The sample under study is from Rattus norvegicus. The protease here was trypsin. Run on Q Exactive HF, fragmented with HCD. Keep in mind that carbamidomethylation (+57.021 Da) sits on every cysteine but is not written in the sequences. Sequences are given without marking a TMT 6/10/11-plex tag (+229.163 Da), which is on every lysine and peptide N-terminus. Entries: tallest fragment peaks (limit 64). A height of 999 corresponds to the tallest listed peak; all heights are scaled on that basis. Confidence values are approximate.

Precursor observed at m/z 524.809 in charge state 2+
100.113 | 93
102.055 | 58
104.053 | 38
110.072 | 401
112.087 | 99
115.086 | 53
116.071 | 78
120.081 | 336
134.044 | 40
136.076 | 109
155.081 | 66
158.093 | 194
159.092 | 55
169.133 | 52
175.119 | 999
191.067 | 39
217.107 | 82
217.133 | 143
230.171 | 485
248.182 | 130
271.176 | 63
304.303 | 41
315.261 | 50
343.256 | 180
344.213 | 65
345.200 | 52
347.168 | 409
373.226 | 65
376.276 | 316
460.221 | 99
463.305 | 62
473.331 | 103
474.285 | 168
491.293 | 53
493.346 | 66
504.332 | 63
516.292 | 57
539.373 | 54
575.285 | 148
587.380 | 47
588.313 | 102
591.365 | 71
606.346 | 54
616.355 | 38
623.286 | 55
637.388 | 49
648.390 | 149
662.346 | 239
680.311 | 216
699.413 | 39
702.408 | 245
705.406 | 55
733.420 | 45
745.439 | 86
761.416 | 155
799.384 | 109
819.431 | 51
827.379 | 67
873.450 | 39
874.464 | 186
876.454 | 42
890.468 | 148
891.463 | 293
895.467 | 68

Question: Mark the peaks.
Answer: 175.119 is y1 +R, 705.406 is y6, 344.213 is b1 +N, 662.346 is b4 +FGN, 761.416 is b5 +V, 158.093 is y1-17, 271.176 is y2-17, 733.420 is a5, 516.292 is prec-17^2, 112.087 is immonium R-17, 120.081 is immonium F, 230.171 is tag ion

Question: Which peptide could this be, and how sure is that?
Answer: NFGNVLR (fairly high, 90%)

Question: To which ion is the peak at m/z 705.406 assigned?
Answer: m/z 705.406 represents y6, namely the last 6 residues (FGNVLR), charge 1+.

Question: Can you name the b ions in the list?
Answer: b1, b4 and b5.

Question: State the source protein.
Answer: Bromodomain PHD finger transcription factor (Bptf, A0A8I5ZVH2), residues 265 to 271.